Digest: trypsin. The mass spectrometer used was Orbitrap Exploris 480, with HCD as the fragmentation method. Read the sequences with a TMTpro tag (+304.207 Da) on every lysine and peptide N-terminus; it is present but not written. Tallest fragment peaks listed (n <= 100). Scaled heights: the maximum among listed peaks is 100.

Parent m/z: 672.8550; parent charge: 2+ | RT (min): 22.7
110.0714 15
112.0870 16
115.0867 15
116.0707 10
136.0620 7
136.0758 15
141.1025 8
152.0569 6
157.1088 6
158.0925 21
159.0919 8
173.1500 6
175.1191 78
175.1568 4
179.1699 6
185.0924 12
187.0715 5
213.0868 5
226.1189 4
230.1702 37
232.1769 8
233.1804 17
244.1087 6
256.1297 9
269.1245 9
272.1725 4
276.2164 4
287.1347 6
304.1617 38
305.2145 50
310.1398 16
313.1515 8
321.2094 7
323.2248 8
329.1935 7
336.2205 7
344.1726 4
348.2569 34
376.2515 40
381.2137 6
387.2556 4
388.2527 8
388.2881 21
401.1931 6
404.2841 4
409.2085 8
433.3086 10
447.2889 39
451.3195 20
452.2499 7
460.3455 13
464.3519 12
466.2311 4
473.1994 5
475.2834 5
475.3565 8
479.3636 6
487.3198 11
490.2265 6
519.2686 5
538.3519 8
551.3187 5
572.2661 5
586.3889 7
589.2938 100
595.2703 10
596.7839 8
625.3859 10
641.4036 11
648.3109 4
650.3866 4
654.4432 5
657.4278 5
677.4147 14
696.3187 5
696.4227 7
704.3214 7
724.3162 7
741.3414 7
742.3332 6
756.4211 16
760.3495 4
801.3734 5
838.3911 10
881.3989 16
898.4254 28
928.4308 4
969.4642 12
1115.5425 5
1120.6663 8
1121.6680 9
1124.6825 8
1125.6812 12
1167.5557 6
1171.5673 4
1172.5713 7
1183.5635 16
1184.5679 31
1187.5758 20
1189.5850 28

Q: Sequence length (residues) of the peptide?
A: Residue count: 10.

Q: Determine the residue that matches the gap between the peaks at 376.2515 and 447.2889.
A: The step is 71.0374; alanine (A) has residue mass 71.0371 and matches it.

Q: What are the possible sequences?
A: AAPPDVGEER (prob. 0.99)

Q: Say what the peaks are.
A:
y5: 589.2938
y1: 175.1191
tag ion: 305.2145
b1: 376.2515
b2: 447.2889
y2: 304.1617
a1: 348.2569
y8: 898.4254
y1-NH3: 158.0925
int. PPD: 310.1398
y8-NH3: 881.3989
Imm-R-NH3: 112.0870
b5: 756.4211
y9: 969.4642
int. PPDVGE: 595.2703
int. PPDV: 409.2085
y6: 704.3214
y2-NH3: 287.1347
y7^2+: 401.1931
y4: 490.2265
y1-H2O: 157.1088
y7: 801.3734
y4-NH3: 473.1994
y5-NH3: 572.2661
int. PPDVG: 466.2311